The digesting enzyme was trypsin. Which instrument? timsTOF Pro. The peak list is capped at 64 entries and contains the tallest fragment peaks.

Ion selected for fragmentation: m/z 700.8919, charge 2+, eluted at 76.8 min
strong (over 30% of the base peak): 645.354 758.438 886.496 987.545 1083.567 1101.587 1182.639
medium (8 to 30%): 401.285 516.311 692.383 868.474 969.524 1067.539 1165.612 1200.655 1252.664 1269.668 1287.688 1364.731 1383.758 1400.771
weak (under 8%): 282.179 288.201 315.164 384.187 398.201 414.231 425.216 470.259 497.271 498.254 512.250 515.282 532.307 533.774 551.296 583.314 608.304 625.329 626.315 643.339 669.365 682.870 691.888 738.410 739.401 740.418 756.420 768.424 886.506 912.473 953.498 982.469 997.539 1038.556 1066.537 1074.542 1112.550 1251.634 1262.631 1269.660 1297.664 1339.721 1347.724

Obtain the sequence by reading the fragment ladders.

The neutral mass calculated from the precursor m/z 700.8919 and charge 2+ is 1399.769 Da.

y series, C-terminal residue first, counted from water plus a proton (19.018):
y2 288.201: +269.183 = possibly L/I + R (order not shown)
y3 401.285: +113.084 = L/I
y4 516.311: +115.026 = D
y5 645.354: +129.043 = E
y6 758.438: +113.084 = L/I
y7 886.496: +128.058 = Q
y8 987.545: +101.049 = T
y9 1101.587: +114.042 = N
y10 1200.655: +99.068 = V
y11 1287.688: +87.033 = S
Spacing between the final y ion and MH+: 113.09 = L/I

b series, N-terminal residue first, counted from a proton (1.007):
b? 414.231: +413.224 = a stretch of undetermined residues
b? 515.282: +101.051 = T
b? 643.339: +128.057 = Q
b? 756.420: +113.081 = L/I

Sequence with mass gaps: LSVNTQLEDL[269.183]. Any L could be I.

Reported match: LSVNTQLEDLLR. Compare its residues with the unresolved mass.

The gap of 269.183 is LR, calculated 269.185.
Calculated mass 1399.767 Da; observed 1399.769 Da.

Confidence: 0.99
Assignments: b3-H2O (282.179) | y2 (288.201) | int(VNT) (315.164) | y3 (401.285) | b4 (414.231) | b5-H2O (497.271) | b5-NH3 (498.254) | b5 (515.282) | y4 (516.311) | y9 2+ (551.296) | b6-H2O (625.329) | b6-NH3 (626.315) | b6 (643.339) | y5 (645.354) | p-H2O 2+ (691.888) | p-NH3 2+ (692.383) | b7-H2O (738.410) | b7-NH3 (739.401) | b7 (756.420) | y6 (758.438) | y7 (886.496) | y8-H2O (969.524) | y8 (987.545) | y9-H2O (1083.567) | y9 (1101.587) | y10-H2O (1182.639) | y10 (1200.655) | y11-H2O (1269.668) | y11 (1287.688) | p (1400.771)